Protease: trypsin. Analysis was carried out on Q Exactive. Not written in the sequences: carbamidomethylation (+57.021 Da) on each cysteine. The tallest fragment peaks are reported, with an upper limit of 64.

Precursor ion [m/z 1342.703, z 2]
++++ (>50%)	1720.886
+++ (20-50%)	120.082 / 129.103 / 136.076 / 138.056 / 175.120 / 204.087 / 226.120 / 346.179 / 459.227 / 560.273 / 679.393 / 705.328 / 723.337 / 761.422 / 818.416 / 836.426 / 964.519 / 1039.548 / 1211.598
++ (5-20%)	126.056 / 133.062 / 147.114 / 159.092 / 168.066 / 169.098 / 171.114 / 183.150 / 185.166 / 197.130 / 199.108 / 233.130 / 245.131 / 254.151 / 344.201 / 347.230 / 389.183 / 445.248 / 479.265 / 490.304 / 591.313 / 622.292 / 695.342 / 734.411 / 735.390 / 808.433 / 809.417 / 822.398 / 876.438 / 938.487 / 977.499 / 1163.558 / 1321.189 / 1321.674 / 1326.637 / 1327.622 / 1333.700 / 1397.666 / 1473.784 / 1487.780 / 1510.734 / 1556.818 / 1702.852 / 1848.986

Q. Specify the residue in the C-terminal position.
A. K = lysine.

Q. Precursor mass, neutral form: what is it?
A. Evaluating 2 × (m/z − 1.00728) gives 2683.391 Da.

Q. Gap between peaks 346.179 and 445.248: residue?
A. The match is valine (V): gap 99.069, residue mass 99.068.

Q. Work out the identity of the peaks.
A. y1 (147.114); y3 (347.230); y8 (734.411); y10 (938.487); y11 (1039.548); y13 (1211.598); y14 (1326.637); y15 (1397.666); y16 (1510.734); y18 (1720.886); y19 (1848.986); b2 (199.108); b3 (346.179); b4 (445.248); b5 (560.273); b6 (723.337); b7 (836.426); b8 (964.519); y1-H2O (129.103); y18-H2O (1702.852); b6-H2O (705.328); b7-H2O (818.416); a2 (171.114); a6 (695.342); a7 (808.433); p-H2O^2 (1333.700); PF internal (245.131); PFV internal (344.201); PFVD internal (459.227); PFVDY internal (622.292); imm F (120.082); imm Y (136.076)

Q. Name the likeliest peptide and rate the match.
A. TPFVDYLKPIIADGDTGFGGTTATVK (confidence 99%)

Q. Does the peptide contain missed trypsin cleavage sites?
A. Count: 0.

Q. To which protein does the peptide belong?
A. Isocitrate lyase (ICL, P28297), residues 163 to 188; number of other genes with the same peptide: 1.

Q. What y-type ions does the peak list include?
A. y1, y3, y8, y10, y11, y13, y14, y15, y16, y18 and y19.

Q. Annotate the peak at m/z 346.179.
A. Ion: b3. m/z: 346.179. Corresponds to the first 3 residues (TPF), charge 1+.